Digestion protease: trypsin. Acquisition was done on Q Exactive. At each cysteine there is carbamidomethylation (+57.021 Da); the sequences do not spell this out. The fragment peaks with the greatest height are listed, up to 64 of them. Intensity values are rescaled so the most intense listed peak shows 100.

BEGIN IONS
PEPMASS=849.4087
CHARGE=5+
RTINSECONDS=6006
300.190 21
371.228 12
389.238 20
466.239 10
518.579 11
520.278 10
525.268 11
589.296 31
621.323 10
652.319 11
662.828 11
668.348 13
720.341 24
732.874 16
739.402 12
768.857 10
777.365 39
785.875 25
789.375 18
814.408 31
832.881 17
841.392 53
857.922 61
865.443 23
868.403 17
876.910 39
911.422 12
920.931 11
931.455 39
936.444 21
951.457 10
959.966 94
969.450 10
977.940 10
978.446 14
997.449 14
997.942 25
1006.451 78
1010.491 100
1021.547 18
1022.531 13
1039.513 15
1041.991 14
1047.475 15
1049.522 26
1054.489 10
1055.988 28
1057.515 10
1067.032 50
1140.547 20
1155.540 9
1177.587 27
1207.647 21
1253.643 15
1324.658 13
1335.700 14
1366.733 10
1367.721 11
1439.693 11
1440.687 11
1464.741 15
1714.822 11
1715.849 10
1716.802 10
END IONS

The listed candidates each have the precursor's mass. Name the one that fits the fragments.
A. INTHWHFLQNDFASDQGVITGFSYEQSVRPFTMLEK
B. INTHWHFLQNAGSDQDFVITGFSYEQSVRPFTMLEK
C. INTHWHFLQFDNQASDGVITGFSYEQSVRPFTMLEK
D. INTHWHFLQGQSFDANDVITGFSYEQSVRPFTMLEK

Choice C, INTHWHFLQFDNQASDGVITGFSYEQSVRPFTMLEK. b and y ions matched in the spectrum: 30 for A, 27 for B, 35 for C and 27 for D.

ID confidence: 0.99
Matched peaks: 371.228: y3-H2O; 389.238: y3; 466.239: b4; 518.579: b12(3+); 520.278: y4; 525.268: b8(2+); 589.296: b9(2+); 621.323: y5; 652.319: b5; 662.828: b10(2+); 668.348: y11(2+); 720.341: b11(2+); 732.874: y12(2+); 768.857: b12-NH3(2+); 777.365: b12(2+); 789.375: b6; 814.408: y13(2+); 832.881: b13-NH3(2+); 841.392: b13(2+); 857.922: y14(2+); 865.443: y7; 868.403: b14-NH3(2+); 876.910: b14(2+); 911.422: b15-H2O(2+); 931.455: y15(2+); 936.444: b7; 951.457: y16-NH3(2+); 959.966: y16(2+); 977.940: b16(2+); 978.446: b16(2+) 13C; 997.449: b17-H2O(2+); 997.942: b17-NH3(2+); 1006.451: b17(2+); 1010.491: y17(2+); 1021.547: y8; 1047.475: b18-NH3(2+); 1049.522: b8; 1055.988: b18(2+); 1067.032: y18(2+); 1177.587: b9; 1207.647: y10; 1324.658: b10; 1335.700: y11; 1464.741: y12; 1714.822: y14